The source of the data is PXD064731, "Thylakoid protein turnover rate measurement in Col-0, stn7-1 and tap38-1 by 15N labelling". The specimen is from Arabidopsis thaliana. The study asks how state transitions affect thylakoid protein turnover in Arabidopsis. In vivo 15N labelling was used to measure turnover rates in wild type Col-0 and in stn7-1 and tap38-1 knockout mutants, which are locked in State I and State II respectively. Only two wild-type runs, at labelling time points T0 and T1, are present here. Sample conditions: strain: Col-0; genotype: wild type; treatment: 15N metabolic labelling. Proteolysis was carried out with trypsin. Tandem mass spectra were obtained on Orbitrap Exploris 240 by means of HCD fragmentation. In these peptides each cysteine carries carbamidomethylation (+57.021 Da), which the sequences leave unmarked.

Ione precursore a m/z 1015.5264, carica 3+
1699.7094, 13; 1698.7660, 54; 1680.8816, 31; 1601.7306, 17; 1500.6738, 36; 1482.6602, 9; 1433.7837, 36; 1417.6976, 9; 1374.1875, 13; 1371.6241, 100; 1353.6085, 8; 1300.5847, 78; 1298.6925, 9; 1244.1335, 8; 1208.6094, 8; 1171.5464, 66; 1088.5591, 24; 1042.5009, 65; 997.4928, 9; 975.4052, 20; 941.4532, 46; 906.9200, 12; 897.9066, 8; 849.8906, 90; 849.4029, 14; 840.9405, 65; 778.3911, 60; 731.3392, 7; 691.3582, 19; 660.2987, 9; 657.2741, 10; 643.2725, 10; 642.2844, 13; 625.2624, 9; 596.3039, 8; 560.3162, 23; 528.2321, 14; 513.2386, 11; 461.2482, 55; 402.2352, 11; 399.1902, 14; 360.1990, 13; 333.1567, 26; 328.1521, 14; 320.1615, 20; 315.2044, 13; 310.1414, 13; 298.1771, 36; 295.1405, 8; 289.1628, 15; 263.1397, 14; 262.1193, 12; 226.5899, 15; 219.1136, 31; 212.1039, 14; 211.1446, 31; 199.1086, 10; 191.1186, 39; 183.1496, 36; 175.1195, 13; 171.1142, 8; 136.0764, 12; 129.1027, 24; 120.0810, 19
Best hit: PLSPYASYEDLKPPTSPIPNSTTSVSPAK, 0.90
Formula: C137H214N32O46; Calculated monoisotopic mass: 3043.5390 Da; Share of listed intensity explained: 21%; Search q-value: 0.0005; Observed mass: 3043.557 Da; Order taken from the database: P1-L2, P4-Y5, S7-K12, P13-S16, P17-I18, P19-V25, P27-K29
Annotated peaks:
y3 315.2044
y4 402.2352
y11 1088.5591
y13 1298.6925
y17 1680.8816
y17++ 840.9405
y23++ 1208.6094
y24++ 1244.1335
y26++ 1374.1875
y27++ 1417.6976
b2 211.1446
b3 298.1771
y1-H2O 129.1027
a2 183.1496
immonium Y 136.0764